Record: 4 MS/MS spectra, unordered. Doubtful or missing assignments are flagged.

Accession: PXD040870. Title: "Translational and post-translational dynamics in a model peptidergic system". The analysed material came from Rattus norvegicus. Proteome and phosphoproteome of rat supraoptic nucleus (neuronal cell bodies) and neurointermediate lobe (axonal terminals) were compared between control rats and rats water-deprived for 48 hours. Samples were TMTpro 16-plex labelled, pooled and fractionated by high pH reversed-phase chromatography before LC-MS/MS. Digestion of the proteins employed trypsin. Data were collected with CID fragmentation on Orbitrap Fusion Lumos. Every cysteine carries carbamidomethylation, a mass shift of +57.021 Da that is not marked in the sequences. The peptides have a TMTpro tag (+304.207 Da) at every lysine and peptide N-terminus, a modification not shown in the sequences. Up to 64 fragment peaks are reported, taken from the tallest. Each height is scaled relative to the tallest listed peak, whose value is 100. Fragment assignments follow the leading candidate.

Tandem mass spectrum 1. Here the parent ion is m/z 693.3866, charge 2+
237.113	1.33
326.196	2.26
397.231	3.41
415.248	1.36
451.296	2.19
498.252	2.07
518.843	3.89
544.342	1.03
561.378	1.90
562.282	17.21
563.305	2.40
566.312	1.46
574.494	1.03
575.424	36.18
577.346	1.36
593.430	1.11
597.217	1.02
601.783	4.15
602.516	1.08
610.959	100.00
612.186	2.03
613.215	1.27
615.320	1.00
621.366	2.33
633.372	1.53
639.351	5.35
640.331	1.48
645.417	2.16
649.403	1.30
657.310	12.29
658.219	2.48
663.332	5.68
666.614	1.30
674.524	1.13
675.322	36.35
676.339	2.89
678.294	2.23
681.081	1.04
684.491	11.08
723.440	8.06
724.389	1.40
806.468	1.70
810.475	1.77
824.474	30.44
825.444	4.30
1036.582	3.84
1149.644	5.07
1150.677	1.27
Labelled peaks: y5 (562.28) | y6 (663.33) | b4 (723.44) | b5-H2O (806.47) | b5 (824.47) | b7 (1036.58) | b8 (1149.64)
Possible sequences:
* TGLFTPDLAF	0.85
Modifications: only the fixed ones
Matched intensity: 21%
Specificity: one end was not made by the enzyme

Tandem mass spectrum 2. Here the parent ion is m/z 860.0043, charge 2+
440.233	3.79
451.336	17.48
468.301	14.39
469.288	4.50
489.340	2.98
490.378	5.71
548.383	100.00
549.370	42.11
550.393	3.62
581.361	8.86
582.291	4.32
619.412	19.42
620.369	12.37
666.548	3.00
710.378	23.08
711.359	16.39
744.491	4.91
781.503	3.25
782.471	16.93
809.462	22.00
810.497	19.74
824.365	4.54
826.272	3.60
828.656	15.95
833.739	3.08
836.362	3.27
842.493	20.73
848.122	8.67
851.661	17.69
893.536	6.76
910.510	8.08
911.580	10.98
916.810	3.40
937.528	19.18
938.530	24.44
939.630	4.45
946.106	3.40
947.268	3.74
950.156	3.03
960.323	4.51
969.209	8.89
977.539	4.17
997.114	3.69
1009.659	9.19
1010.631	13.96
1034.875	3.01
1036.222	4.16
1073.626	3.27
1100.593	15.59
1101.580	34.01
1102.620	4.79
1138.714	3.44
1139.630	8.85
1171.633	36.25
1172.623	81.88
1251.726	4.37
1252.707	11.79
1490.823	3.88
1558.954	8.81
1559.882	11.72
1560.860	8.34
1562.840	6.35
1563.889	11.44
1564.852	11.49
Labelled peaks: y2 (548.38) | b2 (581.36) | y3 (619.41) | y4 (782.47) | b4 (809.46) | y5 (910.51) | b5 (937.53) | b6 (1100.59) | b7 (1171.63) | y8 (1251.73)
Possible sequences:
* YLEVQYAPK	0.99
Modifications: only the fixed ones
Matched intensity: 30%
Source protein: Neural cell adhesion molecule 1 (Ncam1, P13596)
Position in protein: 410-418
Taxon: Rattus norvegicus
Specificity: one end was not made by the enzyme

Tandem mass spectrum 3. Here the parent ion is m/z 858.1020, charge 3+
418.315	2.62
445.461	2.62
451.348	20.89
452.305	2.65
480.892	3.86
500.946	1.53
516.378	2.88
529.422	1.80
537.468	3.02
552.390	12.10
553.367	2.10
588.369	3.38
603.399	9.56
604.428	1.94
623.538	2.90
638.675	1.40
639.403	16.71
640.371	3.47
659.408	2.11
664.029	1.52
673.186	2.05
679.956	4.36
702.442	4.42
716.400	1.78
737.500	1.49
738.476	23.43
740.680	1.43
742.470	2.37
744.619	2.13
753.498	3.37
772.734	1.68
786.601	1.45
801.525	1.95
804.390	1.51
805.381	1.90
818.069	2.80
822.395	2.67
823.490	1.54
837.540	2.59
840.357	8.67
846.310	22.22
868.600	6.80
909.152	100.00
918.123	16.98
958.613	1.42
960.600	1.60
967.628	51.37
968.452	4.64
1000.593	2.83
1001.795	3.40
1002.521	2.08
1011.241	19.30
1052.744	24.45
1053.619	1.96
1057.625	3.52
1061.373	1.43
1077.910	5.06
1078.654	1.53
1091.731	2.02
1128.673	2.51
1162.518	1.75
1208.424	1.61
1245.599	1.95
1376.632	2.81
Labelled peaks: y3 (639.40) | y4 (738.48) | y5 (837.54) | b7 (1162.52) | b9 (1376.63)
Possible sequences:
* VGES[Phospho]FEETLEETVVSTK	0.35
* VGESFEET[Phospho]LEETVVSTK	0.20
* VGESFEETLEET[Phospho]VVSTK	0.15

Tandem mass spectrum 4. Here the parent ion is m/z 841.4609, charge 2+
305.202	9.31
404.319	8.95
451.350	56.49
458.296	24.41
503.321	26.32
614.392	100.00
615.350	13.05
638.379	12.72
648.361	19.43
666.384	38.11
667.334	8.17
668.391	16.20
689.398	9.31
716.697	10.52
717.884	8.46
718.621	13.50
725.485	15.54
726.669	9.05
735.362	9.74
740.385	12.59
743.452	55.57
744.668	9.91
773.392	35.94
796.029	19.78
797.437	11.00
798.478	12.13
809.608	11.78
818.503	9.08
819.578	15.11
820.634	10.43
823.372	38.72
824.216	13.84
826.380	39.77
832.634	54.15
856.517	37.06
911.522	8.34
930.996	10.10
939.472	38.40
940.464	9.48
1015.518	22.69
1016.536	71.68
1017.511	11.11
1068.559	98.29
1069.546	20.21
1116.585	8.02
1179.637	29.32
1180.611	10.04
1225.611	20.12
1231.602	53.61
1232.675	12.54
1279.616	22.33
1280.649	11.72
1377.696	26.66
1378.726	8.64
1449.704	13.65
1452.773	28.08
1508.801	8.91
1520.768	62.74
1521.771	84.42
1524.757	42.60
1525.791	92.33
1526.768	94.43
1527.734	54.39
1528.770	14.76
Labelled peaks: b2 (503.32) | y2 (614.39) | a3 (638.38) | b3-H2O (648.36) | b3 (666.38) | y3 (743.45) | b4 (826.38) | y4 (856.52) | b5 (939.47) | b5 iso1 (940.46) | y5 (1016.54) | b6 (1068.56) | b6 iso1 (1069.55) | y6 (1179.64) | b7 (1231.60) | y7 (1280.65)
Possible sequences:
* PTYCLEYK	0.99
Modifications: only the fixed ones
Matched intensity: 37%
Source protein: Glycerophosphocholine cholinephosphodiesterase ENPP6 (Enpp6, B0BND0)
Position in protein: 151-158
Taxon: Rattus norvegicus